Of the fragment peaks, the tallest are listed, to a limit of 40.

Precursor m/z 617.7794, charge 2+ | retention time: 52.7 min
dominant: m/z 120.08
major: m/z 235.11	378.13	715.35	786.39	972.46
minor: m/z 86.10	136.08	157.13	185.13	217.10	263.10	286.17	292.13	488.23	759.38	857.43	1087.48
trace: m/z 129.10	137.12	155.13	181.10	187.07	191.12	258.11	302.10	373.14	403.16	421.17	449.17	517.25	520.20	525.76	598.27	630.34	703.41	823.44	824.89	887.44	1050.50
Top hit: FDDAAVQSDMK[Label:13C(6)15N(2)], 99%
PTMs: a heavy SILAC label on K11 | Formula: C45[13C]6H79N11[15N]2O20S | Precursor mass error: +1.3 ppm | Share of listed intensity explained: 70% | Neutral mass: 1233.544 Da
Matched peaks: {"120.08": "imm F", "786.39": "y7", "972.46": "y9", "715.35": "y6", "378.13": "b3", "235.11": "a2", "263.10": "b2", "857.43": "y8", "1087.48": "y10", "488.23": "y4", "286.17": "y2", "155.13": "y1", "137.12": "y1-18", "373.14": "internal DDAA", "449.17": "b4", "258.11": "internal DAA", "302.10": "internal DDA", "421.17": "a4", "520.20": "b5", "187.07": "internal DA", "598.27": "y5-18"}

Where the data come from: Sample species: Drosophila melanogaster. Proteins were subjected to digestion with trypsin. Spectra from Q Exactive Plus, fragmentation method HCD.